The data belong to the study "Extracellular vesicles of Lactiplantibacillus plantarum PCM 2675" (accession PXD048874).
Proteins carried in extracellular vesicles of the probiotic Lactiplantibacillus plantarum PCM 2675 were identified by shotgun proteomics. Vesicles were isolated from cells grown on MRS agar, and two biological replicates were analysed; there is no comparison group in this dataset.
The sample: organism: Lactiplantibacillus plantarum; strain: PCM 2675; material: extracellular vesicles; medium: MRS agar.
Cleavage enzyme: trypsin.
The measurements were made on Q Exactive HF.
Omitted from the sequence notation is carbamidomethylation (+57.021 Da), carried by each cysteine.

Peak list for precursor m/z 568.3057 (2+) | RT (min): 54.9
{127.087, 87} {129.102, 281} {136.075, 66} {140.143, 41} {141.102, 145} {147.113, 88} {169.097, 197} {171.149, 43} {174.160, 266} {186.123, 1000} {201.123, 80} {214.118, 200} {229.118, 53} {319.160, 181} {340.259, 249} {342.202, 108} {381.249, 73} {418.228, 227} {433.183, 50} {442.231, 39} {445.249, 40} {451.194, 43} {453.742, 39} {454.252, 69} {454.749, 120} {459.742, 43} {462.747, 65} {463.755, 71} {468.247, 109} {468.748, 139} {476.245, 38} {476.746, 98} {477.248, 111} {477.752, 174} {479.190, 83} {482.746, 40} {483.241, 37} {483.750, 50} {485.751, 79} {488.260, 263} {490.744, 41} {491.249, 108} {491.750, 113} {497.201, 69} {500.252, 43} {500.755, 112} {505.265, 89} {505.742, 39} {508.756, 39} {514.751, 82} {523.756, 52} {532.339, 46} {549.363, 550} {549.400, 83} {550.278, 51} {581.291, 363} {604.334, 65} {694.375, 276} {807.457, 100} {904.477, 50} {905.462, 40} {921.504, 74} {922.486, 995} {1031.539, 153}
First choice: NVN[Deamidated]LIYVGDK
Certainty: 99%
Competing matches: none
Monoisotopic mass: 1134.5921 Da
Intensity explained: 48%
Bonds covered: 7 of 9
Residues whose order the peaks leave open: N1-V2, G8-D9
Fragment assignments:
m/z 186.123: a2
m/z 922.486: y8
m/z 581.291: y5
m/z 129.102: y1-H2O
m/z 694.375: y6
m/z 418.228: y4
m/z 214.118: b2
m/z 319.160: y3
m/z 342.202: N[Deamidated]LI internal
m/z 807.457: y7
m/z 505.265: N[Deamidated]LIY internal
m/z 147.113: y1
m/z 201.123: N[Deamidated]L-CO internal
m/z 136.075: Imm-Y
m/z 229.118: N[Deamidated]L internal
m/z 904.477: y8-H2O
m/z 905.462: y8-NH3
m/z 442.231: b4